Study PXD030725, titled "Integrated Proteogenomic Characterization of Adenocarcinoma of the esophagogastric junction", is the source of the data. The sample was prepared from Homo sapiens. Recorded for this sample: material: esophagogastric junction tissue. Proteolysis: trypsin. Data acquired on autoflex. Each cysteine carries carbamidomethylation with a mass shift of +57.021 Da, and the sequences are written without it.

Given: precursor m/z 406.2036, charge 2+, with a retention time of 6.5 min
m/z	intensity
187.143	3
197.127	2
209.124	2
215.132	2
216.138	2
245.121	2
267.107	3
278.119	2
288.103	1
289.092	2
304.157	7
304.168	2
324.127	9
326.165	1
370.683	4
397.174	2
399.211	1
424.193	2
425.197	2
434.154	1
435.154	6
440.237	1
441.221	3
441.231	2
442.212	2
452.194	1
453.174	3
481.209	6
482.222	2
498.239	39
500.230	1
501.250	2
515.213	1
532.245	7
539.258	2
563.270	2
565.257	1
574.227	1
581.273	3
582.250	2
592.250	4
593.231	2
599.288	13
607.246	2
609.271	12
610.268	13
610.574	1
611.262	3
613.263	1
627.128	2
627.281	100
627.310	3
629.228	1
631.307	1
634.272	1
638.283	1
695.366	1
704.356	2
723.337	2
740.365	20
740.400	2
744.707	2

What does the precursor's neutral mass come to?
Neutral mass: 810.393 Da; formula: (m/z − 1.00728) × 2.

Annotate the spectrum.
y_2	304.157
y_3	441.221
y_4	498.239
y_5	627.281
y_6	740.365
y_6++	370.683
y_3-NH3	424.193
y_4-NH3	481.209
y_5-H2O	609.271
y_5-NH3	610.268
y_6-NH3	723.337
int HE	267.107
int EGH	324.127

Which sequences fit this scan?
ALEGHER [99%]

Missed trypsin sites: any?
Count: 0.

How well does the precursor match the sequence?
The calculated m/z equals 406.2065; accordingly, the error equals -7.1 ppm.

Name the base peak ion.
The peak at m/z 627.281 belongs to y_5, i.e. the last 5 residues (EGHER), charge 1+.

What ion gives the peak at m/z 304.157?
The ion at m/z 304.157 is y_2, corresponding to the last 2 residues (ER), charge 1+.